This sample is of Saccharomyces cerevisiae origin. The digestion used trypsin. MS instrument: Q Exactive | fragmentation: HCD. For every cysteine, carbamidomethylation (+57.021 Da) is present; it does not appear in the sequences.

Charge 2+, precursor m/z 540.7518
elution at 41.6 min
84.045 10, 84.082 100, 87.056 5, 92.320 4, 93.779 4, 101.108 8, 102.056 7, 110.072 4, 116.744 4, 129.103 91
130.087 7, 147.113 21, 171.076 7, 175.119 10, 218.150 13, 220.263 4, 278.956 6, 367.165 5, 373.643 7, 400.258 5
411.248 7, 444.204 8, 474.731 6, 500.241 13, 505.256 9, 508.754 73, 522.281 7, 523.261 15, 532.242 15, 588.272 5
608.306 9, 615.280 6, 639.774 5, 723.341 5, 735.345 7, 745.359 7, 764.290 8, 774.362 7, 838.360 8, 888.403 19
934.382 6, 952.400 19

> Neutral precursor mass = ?
1079.489 Da, which is the difference m/z − 1.00728 multiplied by 2.

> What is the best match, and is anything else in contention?
- KNDDGSM[Oxidation]VAK (very high, 99%)

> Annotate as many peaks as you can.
[(84.082, "immonium K-NH3"), (87.056, "immonium N"), (101.108, "a1"), (129.103, "y1-H2O"), (130.087, "y1-NH3"), (147.113, "y1"), (218.150, "y2"), (373.643, "b7-H2O 2+"), (400.258, "y4-CH4SO"), (508.754, "prec-CH4SO 2+"), (532.242, "prec-NH3 2+"), (608.306, "y6"), (723.341, "y7"), (764.290, "b7"), (774.362, "y8-CH4SO"), (838.360, "y8"), (888.403, "y9-CH4SO"), (934.382, "b9"), (952.400, "y9")]